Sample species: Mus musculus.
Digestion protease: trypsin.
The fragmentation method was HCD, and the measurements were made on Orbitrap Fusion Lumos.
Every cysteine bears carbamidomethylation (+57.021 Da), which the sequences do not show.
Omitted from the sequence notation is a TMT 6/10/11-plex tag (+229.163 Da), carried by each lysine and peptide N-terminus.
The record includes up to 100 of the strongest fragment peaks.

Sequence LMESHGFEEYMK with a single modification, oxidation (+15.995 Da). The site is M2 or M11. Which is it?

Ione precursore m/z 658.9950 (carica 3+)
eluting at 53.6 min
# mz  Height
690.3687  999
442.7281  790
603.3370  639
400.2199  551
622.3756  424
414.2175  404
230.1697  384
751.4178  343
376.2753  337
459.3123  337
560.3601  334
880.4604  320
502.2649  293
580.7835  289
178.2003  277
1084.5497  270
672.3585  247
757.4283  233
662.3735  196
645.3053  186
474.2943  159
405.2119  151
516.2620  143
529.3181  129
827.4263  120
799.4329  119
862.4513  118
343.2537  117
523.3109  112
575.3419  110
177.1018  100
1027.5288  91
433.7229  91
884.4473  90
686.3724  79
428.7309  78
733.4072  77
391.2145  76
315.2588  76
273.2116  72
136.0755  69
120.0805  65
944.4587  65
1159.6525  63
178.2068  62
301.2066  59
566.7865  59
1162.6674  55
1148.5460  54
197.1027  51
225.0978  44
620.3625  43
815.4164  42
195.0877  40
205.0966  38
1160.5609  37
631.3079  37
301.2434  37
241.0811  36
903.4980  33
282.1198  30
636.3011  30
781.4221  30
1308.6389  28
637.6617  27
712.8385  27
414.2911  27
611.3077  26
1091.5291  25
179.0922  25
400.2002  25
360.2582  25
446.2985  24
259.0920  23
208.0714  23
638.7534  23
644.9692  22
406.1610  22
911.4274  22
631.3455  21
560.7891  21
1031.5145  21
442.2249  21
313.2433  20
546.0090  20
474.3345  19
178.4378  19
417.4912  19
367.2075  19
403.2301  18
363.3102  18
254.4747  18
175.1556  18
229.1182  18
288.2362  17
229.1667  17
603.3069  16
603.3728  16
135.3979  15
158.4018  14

The site is M11, that is, LMESHGFEEYM(ox)K. The fragment evidence, b(6)²⁺ at 442.7281, b(3) at 603.3370 and b(4) at 690.3687, agrees with M11 but not with M2.

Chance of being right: 0.99
Annotation:
120.0805,immonium F
136.0755,immonium Y
177.1018,int(GF-CO)
195.0877,int(HG)
197.1027,int(SH-CO)
205.0966,int(GF)
225.0978,int(SH)
230.1697,whole tag
241.0811,int(EE-H2O)
259.0920,int(EE)
282.1198,int(SHG)
315.2588,a(1)
343.2537,b(1)
376.2753,y(1)
405.2119,b(5)-H2O²⁺
406.1610,int(FEE)
414.2175,b(5)²⁺
433.7229,b(6)-H2O²⁺
442.7281,b(6)²⁺
446.2985,a(2)
459.3123,y(2)-CH4SO
474.2943,b(2)
516.2620,b(7)²⁺
523.3109,y(2)
575.3419,a(3)
580.7835,b(8)²⁺
603.3370,b(3)
622.3756,y(3)-CH4SO
636.3011,b(9)-H2O²⁺
637.6617,parent-CH4SO³⁺
645.3053,b(9)²⁺
662.3735,a(4)
672.3585,b(4)-H2O
686.3724,y(3)
690.3687,b(4)
751.4178,y(4)-CH4SO
799.4329,a(5)
815.4164,y(4)
827.4263,b(5)
880.4604,y(5)-CH4SO
884.4473,b(6)
944.4587,y(5)
1027.5288,y(6)-CH4SO
1031.5145,b(7)
1084.5497,y(7)-CH4SO
1091.5291,y(6)
1148.5460,y(7)
1160.5609,b(8)
1308.6389,y(9)-CH4SO
Likely interfering peptide: ALDLDPSK (2+), giving b(2) 414.2911, b(3) 529.3181, y(3) 560.3601, b(5) 757.4283, y(6) 903.4980